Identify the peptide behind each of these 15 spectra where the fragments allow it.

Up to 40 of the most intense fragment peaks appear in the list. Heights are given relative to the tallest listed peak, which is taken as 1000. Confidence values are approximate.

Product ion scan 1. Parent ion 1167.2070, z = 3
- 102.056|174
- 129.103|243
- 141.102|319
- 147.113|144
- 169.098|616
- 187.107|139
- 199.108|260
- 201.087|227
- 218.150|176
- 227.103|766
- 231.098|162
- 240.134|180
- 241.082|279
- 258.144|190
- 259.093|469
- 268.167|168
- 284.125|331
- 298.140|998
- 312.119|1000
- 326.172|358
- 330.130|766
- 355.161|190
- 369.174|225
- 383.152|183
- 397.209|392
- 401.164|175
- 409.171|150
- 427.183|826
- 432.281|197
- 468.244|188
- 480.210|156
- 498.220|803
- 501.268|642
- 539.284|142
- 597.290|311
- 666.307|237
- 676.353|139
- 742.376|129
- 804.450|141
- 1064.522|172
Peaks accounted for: no ion series assigned
Suggested sequence: unassigned

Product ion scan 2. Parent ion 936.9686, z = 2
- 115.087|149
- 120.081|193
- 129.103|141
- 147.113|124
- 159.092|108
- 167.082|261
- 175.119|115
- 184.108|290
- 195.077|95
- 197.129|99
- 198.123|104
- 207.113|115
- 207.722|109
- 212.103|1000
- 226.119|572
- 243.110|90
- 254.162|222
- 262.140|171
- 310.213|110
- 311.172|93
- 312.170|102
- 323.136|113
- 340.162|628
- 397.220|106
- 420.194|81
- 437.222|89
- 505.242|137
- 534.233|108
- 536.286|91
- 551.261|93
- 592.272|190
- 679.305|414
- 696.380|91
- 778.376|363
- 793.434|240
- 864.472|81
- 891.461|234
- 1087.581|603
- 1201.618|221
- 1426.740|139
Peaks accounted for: no ion series assigned
Suggested sequence: not identified

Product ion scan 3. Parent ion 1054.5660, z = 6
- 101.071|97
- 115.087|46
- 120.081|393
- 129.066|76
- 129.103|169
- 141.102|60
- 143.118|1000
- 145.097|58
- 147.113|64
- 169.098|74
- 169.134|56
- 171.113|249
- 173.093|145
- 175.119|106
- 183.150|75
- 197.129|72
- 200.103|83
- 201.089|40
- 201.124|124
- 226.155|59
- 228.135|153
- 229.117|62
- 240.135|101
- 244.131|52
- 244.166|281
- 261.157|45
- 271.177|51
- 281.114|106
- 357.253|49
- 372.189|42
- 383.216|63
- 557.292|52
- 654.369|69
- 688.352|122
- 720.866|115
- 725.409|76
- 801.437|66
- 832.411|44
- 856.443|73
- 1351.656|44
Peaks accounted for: no ion series assigned
Suggested sequence: not identified

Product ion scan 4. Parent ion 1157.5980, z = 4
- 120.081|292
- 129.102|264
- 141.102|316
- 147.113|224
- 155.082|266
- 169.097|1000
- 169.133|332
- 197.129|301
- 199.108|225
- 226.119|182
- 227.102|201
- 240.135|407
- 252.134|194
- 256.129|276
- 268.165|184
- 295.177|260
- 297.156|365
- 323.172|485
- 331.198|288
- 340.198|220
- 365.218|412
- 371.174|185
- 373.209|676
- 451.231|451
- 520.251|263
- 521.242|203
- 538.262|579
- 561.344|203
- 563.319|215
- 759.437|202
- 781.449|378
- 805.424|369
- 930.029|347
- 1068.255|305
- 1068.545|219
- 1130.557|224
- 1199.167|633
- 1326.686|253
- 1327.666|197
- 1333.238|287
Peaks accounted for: no ion series assigned
Suggested sequence: unidentified

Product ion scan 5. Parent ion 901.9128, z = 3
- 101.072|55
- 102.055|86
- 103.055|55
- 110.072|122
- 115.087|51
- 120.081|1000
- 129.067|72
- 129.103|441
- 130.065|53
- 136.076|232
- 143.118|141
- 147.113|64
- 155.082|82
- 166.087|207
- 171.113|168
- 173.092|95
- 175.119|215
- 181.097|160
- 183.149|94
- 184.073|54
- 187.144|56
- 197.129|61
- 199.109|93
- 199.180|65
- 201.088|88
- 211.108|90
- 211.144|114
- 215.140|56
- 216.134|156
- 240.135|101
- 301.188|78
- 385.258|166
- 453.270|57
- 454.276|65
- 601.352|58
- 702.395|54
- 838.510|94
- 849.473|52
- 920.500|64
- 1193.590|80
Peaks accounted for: no ion series assigned
Suggested sequence: no reliable match

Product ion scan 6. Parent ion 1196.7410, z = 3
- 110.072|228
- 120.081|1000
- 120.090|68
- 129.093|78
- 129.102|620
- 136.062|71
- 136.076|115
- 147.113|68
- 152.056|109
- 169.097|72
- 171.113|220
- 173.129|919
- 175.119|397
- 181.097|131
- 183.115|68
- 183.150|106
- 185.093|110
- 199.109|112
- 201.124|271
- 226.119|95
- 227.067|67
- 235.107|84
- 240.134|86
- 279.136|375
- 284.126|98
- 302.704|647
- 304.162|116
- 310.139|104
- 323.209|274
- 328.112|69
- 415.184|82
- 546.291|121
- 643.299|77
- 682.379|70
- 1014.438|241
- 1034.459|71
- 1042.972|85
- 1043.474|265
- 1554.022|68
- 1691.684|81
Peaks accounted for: no ion series assigned
Suggested sequence: no confident match

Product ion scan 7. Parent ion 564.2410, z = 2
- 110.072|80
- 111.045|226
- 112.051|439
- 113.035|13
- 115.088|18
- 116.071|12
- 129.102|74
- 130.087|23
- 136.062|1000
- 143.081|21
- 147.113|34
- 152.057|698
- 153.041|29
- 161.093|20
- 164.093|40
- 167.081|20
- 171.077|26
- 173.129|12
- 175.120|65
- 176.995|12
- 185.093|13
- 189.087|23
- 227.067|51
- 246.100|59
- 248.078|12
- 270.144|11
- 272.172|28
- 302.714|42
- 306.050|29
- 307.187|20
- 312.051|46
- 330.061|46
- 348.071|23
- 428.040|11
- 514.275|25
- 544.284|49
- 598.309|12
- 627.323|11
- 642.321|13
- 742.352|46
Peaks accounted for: 175.120 -> y1 +R; 544.284 -> y5; 189.087 -> b2 +ST; 627.323 -> y6-H3PO4; 742.352 -> y7-H3PO4; 171.077 -> b2-H2O; 270.144 -> b3-H2O; 161.093 -> a2
Suggested sequence: STVDT(+79.97)PNSAR
Certainty: moderate, 80%

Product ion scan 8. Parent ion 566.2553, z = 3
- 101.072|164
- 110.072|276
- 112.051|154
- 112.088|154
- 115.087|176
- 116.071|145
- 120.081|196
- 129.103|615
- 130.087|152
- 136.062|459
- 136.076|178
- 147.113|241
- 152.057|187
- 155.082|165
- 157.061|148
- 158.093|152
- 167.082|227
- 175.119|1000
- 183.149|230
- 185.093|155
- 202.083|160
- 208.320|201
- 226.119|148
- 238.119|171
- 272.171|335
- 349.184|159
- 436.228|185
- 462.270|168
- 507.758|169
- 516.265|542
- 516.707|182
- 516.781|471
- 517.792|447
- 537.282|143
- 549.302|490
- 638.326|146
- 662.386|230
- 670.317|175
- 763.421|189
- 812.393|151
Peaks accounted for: no ion series assigned
Suggested sequence: unknown

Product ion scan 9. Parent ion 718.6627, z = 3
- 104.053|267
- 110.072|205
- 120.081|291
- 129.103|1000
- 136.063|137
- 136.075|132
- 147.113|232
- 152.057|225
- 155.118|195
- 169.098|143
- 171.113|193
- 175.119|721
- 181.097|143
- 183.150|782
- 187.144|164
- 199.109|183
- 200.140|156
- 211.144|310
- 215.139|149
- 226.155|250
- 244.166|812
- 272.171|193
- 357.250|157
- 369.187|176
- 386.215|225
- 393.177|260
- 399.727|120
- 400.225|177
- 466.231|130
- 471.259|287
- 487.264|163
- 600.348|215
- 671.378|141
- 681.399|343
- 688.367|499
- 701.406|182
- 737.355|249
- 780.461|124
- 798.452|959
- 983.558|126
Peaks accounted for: no ion series assigned
Suggested sequence: none found

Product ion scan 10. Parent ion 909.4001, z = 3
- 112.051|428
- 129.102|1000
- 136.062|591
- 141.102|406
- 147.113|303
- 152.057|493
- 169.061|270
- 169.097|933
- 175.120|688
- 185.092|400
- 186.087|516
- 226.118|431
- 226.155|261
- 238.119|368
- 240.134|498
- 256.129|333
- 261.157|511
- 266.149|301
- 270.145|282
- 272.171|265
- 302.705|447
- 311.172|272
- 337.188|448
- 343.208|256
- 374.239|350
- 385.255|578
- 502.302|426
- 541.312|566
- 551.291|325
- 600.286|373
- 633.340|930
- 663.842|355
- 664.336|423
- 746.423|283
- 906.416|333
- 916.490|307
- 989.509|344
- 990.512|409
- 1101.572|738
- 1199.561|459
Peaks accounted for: no ion series assigned
Suggested sequence: none found

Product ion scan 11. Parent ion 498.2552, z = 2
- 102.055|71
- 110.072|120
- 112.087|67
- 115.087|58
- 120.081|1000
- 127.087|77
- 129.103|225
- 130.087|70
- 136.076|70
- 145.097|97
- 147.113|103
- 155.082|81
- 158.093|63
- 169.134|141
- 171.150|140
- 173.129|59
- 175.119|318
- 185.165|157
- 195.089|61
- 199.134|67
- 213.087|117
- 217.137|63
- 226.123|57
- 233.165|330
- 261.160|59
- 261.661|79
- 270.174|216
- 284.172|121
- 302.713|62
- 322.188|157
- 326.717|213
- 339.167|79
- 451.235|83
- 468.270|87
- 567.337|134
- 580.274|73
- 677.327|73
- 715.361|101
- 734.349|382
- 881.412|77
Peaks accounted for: 175.119 -> y1 +R; 322.188 -> y2 +F; 451.235 -> y3 +E; 580.274 -> y4 +E; 677.327 -> y5 +P; 339.167 -> y5²⁺; 734.349 -> y6 +G; 881.412 -> y7 +F; 261.160 -> b2 +LF; 158.093 -> y1-NH3; 233.165 -> a2; 127.087 -> GP-CO internal; 155.082 -> GP internal; 102.055 -> Imm-E; 112.087 -> Imm-R-NH3; 120.081 -> Imm-F
Suggested sequence: LFGPEEFR via the M+1 peak
Certainty: strong, 90%
Theoretical neutral mass: 993.4920 Da
Bonds covered: 7 of 7

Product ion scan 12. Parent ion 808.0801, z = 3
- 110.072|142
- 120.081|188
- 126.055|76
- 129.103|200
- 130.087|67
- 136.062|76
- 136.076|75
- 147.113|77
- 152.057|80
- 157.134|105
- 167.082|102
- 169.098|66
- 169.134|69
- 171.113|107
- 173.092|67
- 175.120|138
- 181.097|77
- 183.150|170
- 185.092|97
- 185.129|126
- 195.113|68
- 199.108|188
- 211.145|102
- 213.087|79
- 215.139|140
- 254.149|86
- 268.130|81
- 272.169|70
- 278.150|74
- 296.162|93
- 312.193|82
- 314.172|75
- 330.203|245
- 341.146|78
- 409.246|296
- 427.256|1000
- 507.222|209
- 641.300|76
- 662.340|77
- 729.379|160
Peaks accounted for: no ion series assigned
Suggested sequence: unidentified

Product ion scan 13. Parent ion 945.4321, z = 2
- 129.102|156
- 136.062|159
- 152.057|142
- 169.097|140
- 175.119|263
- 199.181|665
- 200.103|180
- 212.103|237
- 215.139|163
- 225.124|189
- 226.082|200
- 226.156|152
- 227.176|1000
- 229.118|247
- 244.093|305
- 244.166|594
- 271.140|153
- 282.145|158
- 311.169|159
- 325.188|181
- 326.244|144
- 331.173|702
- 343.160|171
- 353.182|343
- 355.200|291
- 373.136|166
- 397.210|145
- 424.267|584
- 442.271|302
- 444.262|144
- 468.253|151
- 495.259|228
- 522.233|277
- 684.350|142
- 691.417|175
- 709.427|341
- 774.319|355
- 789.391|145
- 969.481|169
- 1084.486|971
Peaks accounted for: no ion series assigned
Suggested sequence: unidentified

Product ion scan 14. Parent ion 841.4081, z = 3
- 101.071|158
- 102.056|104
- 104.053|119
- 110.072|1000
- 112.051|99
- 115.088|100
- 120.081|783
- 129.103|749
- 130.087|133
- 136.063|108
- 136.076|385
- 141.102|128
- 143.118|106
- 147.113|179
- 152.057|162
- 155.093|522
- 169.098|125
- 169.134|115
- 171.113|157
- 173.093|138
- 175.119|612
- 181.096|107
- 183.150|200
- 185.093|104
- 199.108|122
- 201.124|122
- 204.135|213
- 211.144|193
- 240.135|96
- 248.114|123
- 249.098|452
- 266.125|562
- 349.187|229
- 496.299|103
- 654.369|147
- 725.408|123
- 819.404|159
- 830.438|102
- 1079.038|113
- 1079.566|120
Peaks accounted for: no ion series assigned
Suggested sequence: none found

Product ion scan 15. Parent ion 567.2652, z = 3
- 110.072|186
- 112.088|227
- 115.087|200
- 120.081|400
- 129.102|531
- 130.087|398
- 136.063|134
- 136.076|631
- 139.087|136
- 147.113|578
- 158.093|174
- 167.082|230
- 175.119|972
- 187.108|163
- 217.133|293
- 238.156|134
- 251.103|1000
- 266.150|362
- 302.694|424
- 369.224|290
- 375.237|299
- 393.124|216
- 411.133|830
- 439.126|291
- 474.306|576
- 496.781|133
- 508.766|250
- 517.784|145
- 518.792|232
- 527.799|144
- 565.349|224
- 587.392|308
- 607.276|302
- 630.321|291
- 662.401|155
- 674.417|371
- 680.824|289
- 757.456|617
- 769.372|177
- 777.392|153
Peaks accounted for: no ion series assigned
Suggested sequence: unassigned

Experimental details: This one is from Neurospora crassa. Cleavage enzyme: trypsin. Measured on Q Exactive.